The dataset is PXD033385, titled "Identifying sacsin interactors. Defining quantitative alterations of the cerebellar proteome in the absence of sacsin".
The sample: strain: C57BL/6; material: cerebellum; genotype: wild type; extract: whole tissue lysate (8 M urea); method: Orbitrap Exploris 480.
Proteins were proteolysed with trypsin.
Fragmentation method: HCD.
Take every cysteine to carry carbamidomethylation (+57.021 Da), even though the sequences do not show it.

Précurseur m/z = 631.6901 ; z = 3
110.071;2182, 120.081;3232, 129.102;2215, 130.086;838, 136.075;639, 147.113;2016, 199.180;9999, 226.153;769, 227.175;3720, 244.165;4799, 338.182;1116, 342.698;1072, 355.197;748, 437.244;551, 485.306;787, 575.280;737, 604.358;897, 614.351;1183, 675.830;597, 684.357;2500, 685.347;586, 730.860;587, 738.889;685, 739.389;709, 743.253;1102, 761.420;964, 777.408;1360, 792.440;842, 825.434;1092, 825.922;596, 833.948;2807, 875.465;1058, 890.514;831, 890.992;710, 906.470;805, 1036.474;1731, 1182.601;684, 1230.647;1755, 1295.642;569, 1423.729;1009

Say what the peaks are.
147.113 -> y1; 244.165 -> y2; 485.306 -> y4; 614.351 -> y5; 761.420 -> y6; 875.465 -> y7; 1230.647 -> y11; 684.357 -> y12++; 777.408 -> y14++; 833.948 -> y15++; 227.175 -> b2; 129.102 -> y1-H2O; 130.086 -> y1-NH3; 226.153 -> y2-H2O; 355.197 -> y3-NH3; 825.434 -> y15-NH3++; 199.180 -> a2; 110.071 -> Imm-H; 120.081 -> Imm-F

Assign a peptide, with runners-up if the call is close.
#1 LLISVHGGLQNFELQPK (prob. 99%)